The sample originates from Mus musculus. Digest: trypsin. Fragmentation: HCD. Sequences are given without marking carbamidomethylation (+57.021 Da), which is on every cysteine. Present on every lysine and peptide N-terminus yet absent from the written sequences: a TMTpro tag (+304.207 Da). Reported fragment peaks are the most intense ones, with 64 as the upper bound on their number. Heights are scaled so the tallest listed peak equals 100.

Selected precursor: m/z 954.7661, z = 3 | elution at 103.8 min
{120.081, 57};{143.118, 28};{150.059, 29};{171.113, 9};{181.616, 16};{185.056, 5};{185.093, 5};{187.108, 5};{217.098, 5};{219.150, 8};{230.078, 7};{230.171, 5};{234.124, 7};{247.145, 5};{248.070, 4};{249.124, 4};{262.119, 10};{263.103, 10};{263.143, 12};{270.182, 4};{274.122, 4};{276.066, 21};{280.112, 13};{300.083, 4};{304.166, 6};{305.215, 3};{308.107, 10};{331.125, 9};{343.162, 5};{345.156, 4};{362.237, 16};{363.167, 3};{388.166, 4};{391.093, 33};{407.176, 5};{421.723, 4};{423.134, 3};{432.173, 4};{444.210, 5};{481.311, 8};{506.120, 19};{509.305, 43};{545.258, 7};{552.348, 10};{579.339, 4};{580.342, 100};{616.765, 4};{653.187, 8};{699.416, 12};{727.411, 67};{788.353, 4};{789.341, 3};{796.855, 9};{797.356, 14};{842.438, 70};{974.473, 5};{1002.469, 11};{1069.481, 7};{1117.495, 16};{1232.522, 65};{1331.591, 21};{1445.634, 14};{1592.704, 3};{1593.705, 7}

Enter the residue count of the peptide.
A total of 22 residues.

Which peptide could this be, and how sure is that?
1. GFAFDCDDVNFTTDNLCFVGLM - 99%

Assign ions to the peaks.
{"immonium F": 120.081, "int. GL-CO": 143.118, "y1": 150.059, "int. GL": 171.113, "int. FV-CO": 219.150, "int. DN": 230.078, "int. NF-CO": 234.124, "int. FV": 247.145, "int. DC-CO": 248.070, "int. FT": 249.124, "int. NF": 262.119, "int. FD": 263.103, "y2": 263.143, "int. VGL": 270.182, "int. LC": 274.122, "int. DC": 276.066, "int. CF-CO": 280.112, "int. FVG": 304.166, "whole tag": 305.215, "int. CF": 308.107, "int. TDN": 331.125, "int. DNL": 343.162, "int. NFT-H2O": 345.156, "b1": 362.237, "int. NFT": 363.167, "int. NLC": 388.166, "int. DCD": 391.093, "int. CFV": 407.176, "int. FDC": 423.134, "int. TTDN": 432.173, "int. TDNL": 444.210, "a2": 481.311, "int. DCDD": 506.120, "b2": 509.305, "a3": 552.348, "b3": 580.342, "a4": 699.416, "b4": 727.411, "b5": 842.438, "a6": 974.473, "b6": 1002.469, "b7": 1117.495, "b8": 1232.522, "b9": 1331.591, "b10": 1445.634, "b11": 1592.704}

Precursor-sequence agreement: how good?
The m/z calculates to 954.7630, so the error is +3.3 ppm.

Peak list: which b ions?
b1, b2, b3, b4, b5, b6, b7, b8, b9, b10 and b11.

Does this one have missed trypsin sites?
No.